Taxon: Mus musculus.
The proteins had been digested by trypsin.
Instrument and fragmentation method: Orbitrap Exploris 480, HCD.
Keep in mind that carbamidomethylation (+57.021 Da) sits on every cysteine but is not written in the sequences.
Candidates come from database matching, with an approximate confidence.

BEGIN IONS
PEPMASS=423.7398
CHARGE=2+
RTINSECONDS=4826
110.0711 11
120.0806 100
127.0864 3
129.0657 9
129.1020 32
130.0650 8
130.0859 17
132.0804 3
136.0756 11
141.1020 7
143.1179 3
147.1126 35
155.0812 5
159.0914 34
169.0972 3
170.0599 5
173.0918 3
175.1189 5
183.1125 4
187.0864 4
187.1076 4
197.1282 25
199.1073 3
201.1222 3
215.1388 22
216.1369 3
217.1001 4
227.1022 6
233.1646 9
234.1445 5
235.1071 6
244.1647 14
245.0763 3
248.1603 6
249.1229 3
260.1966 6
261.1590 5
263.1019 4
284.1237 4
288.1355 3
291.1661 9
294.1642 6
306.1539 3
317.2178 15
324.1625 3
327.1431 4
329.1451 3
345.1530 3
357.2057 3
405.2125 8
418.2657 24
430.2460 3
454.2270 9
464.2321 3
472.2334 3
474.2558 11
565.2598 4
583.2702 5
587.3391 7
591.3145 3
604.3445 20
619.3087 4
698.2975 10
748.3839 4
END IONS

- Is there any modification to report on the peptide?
  No, there is none to report.

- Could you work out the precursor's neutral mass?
  Using (m/z − 1.00728) × 2, the mass is 845.465 Da.

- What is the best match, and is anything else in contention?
  EIWTGLK, probability 98%

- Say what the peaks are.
  y1 147.1126
immonium W 159.0914
y1-H2O 129.1020
y4 418.2657
a2 215.1388
y5 604.3445
y1-NH3 130.0859
y3 317.2178
y5-NH3^2 294.1642
y2 260.1966
WTG-H2O internal 327.1431
WTG internal 345.1530
y4-NH3^2 201.1222

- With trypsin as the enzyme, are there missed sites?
  No site was missed.

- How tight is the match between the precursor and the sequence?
  The theoretical m/z is 423.7396, which gives an error of +0.4 ppm.

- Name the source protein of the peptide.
  Lymphocyte antigen 75 (Ly75, Q60767), residues 420 to 426 (other genes whose proteins hold it: 1).